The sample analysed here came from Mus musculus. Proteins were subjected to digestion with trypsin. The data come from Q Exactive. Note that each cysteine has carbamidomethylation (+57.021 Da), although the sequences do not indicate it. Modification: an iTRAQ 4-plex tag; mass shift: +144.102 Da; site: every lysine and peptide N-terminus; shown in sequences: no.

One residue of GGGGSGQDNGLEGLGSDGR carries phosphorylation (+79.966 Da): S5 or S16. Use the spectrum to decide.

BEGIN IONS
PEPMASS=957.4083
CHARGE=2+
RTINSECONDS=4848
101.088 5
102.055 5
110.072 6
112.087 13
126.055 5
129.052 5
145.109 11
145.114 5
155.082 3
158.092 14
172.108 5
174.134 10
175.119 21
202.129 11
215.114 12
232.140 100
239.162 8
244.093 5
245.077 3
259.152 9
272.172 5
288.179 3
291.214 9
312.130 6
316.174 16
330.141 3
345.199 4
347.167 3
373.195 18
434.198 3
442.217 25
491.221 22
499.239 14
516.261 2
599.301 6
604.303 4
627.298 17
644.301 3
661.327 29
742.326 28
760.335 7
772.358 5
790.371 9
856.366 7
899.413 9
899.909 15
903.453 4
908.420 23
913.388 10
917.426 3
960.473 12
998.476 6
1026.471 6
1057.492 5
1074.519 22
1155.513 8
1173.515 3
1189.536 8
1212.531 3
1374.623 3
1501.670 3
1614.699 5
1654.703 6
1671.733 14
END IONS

y5 at 491.221, y7 at 661.327 and y11 at 1074.519 can be explained by S5 but not by S16. The modification is assigned to S5: GGGGS(ph)GQDNGLEGLGSDGR.

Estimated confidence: 0.99
Explained peaks:
232.14 → y2
661.33 → y7
742.33 → b8-H3PO4
442.22 → b5-H3PO4
908.42 → precursor-H3PO4²⁺
1074.52 → y11
491.22 → y5
175.12 → y1
373.20 → b4
627.30 → b7-H3PO4
316.17 → b3
158.09 → y1-NH3
499.24 → b6-H3PO4
112.09 → imm. R-NH3
960.47 → y10
215.11 → y2-NH3
145.11 → whole tag
202.13 → b1
913.39 → b10-H3PO4
174.13 → a1
790.37 → y8
259.15 → b2
1155.51 → b12-H3PO4
1189.54 → y12
856.37 → b9-H3PO4
1026.47 → b11-H3PO4
244.09 → internal-QD
1057.49 → y11-NH3
102.06 → imm. E
772.36 → y8-H2O
1614.70 → y18-H3PO4
903.45 → y9
604.30 → y6
345.20 → a4
1212.53 → b13-H3PO4
644.30 → y7-NH3
330.14 → y3-NH3
347.17 → y3
1374.62 → y14
288.18 → a3
434.20 → y4